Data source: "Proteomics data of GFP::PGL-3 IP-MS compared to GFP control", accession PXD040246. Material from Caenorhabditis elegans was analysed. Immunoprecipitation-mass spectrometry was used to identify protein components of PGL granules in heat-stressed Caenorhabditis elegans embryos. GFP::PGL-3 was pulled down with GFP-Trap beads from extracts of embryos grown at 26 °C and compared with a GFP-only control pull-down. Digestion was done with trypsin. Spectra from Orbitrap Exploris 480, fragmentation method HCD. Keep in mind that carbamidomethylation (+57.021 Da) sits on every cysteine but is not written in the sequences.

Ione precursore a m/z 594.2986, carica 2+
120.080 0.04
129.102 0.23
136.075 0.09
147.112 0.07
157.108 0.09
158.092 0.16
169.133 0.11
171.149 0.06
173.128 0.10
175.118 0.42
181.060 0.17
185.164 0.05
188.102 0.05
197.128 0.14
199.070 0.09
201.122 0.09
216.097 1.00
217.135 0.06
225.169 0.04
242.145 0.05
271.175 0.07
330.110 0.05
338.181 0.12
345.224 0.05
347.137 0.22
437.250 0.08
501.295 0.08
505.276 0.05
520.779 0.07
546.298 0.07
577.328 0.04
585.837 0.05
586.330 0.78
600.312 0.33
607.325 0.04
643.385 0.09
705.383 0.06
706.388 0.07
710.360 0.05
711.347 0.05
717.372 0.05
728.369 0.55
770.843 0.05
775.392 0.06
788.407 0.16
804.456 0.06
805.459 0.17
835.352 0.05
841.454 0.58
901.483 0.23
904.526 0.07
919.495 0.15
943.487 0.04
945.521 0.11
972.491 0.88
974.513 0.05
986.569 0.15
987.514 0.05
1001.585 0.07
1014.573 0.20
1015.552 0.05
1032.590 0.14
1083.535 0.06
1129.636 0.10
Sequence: SQMLQYVYR
Probability: 99%
Lower-ranked matches: none close
Mods: none | Calculated monoisotopic mass: 1186.5805 Da | Mass error: +1.8 ppm | Explained intensity: 50% | Bonds covered: 7 of 8 | Protein match: DNA replication licensing factor mcm-4 (mcm-4, Q95XQ8) | Protein positions: 476-484 | Precursor neutral mass: 1186.583 Da
Peak annotations:
120.080 0.04 "unassigned"
129.102 0.23 "unassigned"
136.075 0.09 "imm Y"
147.112 0.07 "unassigned"
157.108 0.09 "y1-H2O"
158.092 0.16 "y1-NH3"
169.133 0.11 "unassigned"
171.149 0.06 "unassigned"
173.128 0.10 "unassigned"
175.118 0.42 "y1"
181.060 0.17 "unassigned"
185.164 0.05 "unassigned"
188.102 0.05 "a2"
197.128 0.14 "unassigned"
199.070 0.09 "b2-NH3"
201.122 0.09 "unassigned"
216.097 1.00 "b2"
217.135 0.06 "unassigned"
225.169 0.04 "unassigned"
242.145 0.05 "unassigned"
271.175 0.07 "unassigned"
330.110 0.05 "b3-NH3"
338.181 0.12 "y2"
345.224 0.05 "unassigned"
347.137 0.22 "b3"
437.250 0.08 "y3"
501.295 0.08 "unassigned"
505.276 0.05 "unassigned"
520.779 0.07 "unassigned"
546.298 0.07 "unassigned"
577.328 0.04 "unassigned"
585.837 0.05 "unassigned"
586.330 0.78 "unassigned"
600.312 0.33 "y4"
607.325 0.04 "unassigned"
643.385 0.09 "unassigned"
705.383 0.06 "unassigned"
706.388 0.07 "unassigned"
710.360 0.05 "unassigned"
711.347 0.05 "y5-NH3"
717.372 0.05 "unassigned"
728.369 0.55 "y5"
770.843 0.05 "unassigned"
775.392 0.06 "unassigned"
788.407 0.16 "unassigned"
804.456 0.06 "unassigned"
805.459 0.17 "unassigned"
835.352 0.05 "unassigned"
841.454 0.58 "y6"
901.483 0.23 "unassigned"
904.526 0.07 "unassigned"
919.495 0.15 "unassigned"
943.487 0.04 "unassigned"
945.521 0.11 "unassigned"
972.491 0.88 "y7"
974.513 0.05 "unassigned"
986.569 0.15 "unassigned"
987.514 0.05 "unassigned"
1001.585 0.07 "unassigned"
1014.573 0.20 "unassigned"
1015.552 0.05 "unassigned"
1032.590 0.14 "unassigned"
1083.535 0.06 "y8-NH3"
1129.636 0.10 "unassigned"